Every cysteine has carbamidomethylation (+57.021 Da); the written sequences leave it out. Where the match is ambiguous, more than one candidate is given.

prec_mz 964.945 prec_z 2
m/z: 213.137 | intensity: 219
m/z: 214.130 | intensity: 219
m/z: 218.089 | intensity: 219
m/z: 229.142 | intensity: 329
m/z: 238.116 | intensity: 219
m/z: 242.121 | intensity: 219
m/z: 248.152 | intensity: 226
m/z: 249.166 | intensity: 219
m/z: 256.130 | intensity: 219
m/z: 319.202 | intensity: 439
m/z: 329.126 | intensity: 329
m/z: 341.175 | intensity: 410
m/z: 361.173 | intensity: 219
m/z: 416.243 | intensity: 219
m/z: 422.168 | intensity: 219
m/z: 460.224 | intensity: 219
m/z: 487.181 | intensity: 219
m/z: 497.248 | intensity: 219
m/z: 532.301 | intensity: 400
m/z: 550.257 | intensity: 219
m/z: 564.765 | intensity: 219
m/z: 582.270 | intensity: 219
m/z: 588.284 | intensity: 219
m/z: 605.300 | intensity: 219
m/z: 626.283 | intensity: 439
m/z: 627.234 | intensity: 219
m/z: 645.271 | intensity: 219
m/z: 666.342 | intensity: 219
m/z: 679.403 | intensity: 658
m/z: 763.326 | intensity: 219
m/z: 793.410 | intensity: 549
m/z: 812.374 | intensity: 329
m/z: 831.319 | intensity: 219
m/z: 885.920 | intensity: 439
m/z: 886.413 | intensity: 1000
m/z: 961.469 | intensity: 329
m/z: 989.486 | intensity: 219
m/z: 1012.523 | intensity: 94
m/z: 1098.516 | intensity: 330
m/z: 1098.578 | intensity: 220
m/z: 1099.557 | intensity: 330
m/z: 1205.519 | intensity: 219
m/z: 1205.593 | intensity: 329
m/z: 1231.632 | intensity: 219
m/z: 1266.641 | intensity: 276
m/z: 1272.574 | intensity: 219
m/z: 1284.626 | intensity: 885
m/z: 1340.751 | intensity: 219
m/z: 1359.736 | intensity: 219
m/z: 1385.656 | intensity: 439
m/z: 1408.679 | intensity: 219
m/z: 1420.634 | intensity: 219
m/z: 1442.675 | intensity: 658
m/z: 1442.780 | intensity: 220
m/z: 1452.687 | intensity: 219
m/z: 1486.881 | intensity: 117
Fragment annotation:
* 1284.63 = y13
* 1442.68 = y15
* 793.41 = y8
* 319.20 = y3
* 885.92 = y18(2+)
* 1385.66 = y14
* 532.30 = y6
* 329.13 = PAC internal
* 1098.58 = y11
* 238.12 = b3-18
* 256.13 = b3
* 605.30 = y12-18(2+)
* 645.27 = b7
* 831.32 = b9
Putative IDs:
#1 SAPACGTGESAFNFGGVATK (prob. 0.90)
Chemical formula: C82H125N23O29S | Theoretical neutral mass: 1927.8734 Da | Cleavages seen: 9 of 19 | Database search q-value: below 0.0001

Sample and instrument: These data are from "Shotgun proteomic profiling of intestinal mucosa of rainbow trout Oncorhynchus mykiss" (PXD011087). Sample: Oncorhynchus mykiss. Experimental condition: material: posterior intestinal mucosa; treatment: mock exposure (sterile tryptic soya broth); time: 3 days post exposure; extract: FASP tryptic digest. Digestion was done with trypsin. The instrument was TripleTOF 5600.